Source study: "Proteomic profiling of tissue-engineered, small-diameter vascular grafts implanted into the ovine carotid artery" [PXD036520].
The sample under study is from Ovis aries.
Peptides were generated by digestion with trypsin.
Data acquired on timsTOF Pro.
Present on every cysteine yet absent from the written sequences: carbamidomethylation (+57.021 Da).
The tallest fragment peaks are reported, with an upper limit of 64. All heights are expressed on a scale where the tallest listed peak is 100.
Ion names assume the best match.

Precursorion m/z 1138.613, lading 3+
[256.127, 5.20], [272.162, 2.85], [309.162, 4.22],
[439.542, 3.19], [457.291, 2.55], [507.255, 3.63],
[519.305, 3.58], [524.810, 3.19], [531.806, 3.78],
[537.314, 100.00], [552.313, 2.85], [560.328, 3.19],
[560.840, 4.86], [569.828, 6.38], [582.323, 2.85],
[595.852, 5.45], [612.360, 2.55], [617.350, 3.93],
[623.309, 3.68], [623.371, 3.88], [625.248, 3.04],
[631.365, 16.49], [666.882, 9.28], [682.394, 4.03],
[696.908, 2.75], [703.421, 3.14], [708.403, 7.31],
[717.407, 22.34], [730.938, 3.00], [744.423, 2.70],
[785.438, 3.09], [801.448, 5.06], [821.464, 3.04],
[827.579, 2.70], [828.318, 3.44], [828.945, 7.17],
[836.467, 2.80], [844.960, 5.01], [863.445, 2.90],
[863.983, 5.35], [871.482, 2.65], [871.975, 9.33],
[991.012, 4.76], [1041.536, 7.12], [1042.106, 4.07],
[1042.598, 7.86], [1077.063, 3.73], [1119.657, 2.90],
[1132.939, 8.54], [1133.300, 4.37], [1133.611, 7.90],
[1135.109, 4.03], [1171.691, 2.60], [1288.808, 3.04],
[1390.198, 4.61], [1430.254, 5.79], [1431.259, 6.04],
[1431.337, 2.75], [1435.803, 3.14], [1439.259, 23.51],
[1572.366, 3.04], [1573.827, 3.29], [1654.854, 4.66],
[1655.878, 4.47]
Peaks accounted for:
* 256.127 = internal PAS
* 272.162 = internal ALS
* 524.810 = b12++
* 537.314 = y5
* 560.328 = b13++
* 595.852 = b14++
* 631.365 = b15++
* 666.882 = b16++
* 708.403 = b17-H2O++
* 717.407 = b17++
* 801.448 = b19++
* 836.467 = b20-NH3++
* 844.960 = b20++
* 863.445 = y16++
* 871.482 = b21-H2O++
* 871.975 = b21-NH3++
* 991.012 = y19++
* 1041.536 = y20++
* 1042.106 = b24++
* 1077.063 = y21++
* 1119.657 = b13
* 1132.939 = prec-NH3+++
* 1430.254 = b31-H2O++
* 1439.259 = b31++
* 1654.854 = y15
Peptide matches:
1) KPAAALSAAPVAAAAATPASAPLLDFGNDFVPPAPR	0.85
Modifications: none; Share of listed intensity explained: 64%; Bonds covered: 11 of 35; Precursor neutral mass: 3412.817 Da; Order taken from the database: K1-A12, P18-A19, P22-L24, D25-V31, P32-R36